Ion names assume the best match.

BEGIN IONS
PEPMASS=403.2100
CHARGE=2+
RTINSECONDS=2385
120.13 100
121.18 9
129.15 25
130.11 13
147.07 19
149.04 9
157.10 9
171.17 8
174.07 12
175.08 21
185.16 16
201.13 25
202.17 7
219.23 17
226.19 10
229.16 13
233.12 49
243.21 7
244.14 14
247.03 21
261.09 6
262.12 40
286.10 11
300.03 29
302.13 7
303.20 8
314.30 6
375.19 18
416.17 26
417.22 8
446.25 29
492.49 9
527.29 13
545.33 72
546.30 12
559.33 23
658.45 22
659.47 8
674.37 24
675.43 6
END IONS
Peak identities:
129.15	y1-H2O
147.07	y1
244.14	y2-H2O
247.03	b2
262.12	y2
375.19	y3
446.25	y4
559.33	y5
674.37	y6
675.43	y6 isotope
Putative peptide: MDIALDK (0.99)
Mods: none
Formula: C34H60N8O12S
Theoretical neutral mass: 804.4051 Da
Error: +0.4 ppm
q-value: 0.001
Precursor neutral mass: 804.405 Da

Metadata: This one is from Methylorubrum extorquens PA1. Conditions of this sample: strain: PA1; material: bacterial cells; setting: in planta (Arabidopsis thaliana phyllosphere). Protein cleavage by trypsin. MS instrument: Orbitrap Fusion | fragmentation: HCD. The fragment scans are low resolution (about ±0.5 m/z).